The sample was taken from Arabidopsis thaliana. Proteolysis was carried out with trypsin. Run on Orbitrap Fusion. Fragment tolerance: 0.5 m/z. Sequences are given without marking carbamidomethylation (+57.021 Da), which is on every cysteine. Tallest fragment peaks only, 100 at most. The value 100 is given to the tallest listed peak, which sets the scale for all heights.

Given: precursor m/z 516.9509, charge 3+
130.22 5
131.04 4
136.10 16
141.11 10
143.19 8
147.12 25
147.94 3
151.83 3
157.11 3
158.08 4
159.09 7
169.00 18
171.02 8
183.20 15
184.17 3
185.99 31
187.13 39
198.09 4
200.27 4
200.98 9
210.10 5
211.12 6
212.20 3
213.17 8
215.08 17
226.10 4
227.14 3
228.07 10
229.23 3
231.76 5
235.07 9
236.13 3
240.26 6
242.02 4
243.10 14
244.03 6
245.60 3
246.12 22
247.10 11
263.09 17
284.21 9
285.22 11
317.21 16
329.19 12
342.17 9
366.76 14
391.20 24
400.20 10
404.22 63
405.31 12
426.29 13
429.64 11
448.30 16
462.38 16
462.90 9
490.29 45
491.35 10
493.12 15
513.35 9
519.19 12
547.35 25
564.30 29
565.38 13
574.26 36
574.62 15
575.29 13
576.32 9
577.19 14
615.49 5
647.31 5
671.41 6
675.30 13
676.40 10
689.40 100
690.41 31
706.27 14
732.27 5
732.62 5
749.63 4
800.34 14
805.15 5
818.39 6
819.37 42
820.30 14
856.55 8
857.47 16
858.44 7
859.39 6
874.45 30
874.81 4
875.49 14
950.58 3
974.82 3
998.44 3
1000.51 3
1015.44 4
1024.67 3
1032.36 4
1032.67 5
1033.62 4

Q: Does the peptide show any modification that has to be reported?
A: No, nothing to report.

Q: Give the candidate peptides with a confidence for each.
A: KVYVGQGQDGISAVK 0.99

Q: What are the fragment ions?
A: {"689.40": "y7", "404.22": "y4", "490.29": "b4", "574.26": "y6", "690.41": "y7 M+1", "874.45": "y9", "564.30": "b11-H2O^2+", "147.12": "y1", "547.35": "b5", "391.20": "b3", "246.12": "y2", "857.47": "y9-NH3", "317.21": "y3", "136.10": "imm Y", "366.76": "b7^2+", "675.30": "b6", "405.31": "y4 M+1", "491.35": "b4 M+1", "228.07": "b2 or y2-H2O", "858.44": "y9-NH3 M+1", "159.09": "y3^2+", "211.12": "b2-NH3", "671.41": "y7-H2O", "1015.44": "b10-NH3", "245.60": "b4^2+"}